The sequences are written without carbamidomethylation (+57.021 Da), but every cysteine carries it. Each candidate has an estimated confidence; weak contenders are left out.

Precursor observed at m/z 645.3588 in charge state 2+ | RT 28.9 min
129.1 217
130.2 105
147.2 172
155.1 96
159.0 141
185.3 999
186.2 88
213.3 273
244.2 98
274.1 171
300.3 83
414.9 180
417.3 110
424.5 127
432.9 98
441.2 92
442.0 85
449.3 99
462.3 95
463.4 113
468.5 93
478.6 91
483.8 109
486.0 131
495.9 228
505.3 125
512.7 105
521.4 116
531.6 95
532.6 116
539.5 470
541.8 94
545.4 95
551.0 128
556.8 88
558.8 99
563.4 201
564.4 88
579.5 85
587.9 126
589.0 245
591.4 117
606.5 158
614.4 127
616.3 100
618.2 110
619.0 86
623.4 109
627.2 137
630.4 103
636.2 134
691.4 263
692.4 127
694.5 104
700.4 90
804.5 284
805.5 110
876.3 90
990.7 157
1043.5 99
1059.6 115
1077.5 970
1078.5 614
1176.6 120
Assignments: y1-H2O at 129.1 | y1 at 147.2 | imm. W at 159.0 | a2 at 185.3 | b2 at 213.3 | b3 at 300.3 | y4 at 462.3 | y8^2+ at 495.9 | y9^2+ at 539.5 | y5 at 563.4 | y5 isotope at 564.4 | y10^2+ at 589.0 | y6 at 691.4 | y6 isotope at 692.4 | y7 at 804.5 | y7 isotope at 805.5 | y8 at 990.7 | y9-H2O at 1059.6 | y9 at 1077.5 | y9 isotope at 1078.5 | y10 at 1176.6
Peptide: IVSWIKTEGEK
Confidence: high, 99%
Modifications: none
Molecular formula: C59H96N14O18
Calculated mass: 1288.7027 Da
Share of listed intensity explained: 56%
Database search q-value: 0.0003

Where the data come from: The origin of the sample is Arabidopsis thaliana. Conditions of this sample: treatment: CLE45 peptide; material: seedlings; dose: 20 nM; time: 2 h treatment; extract: anti-GFP immunoprecipitate, MAKR5 gel band 60-100 kDa. Digestion: trypsin. These spectra were measured on Orbitrap Fusion. Fragment tolerance: 0.5 m/z.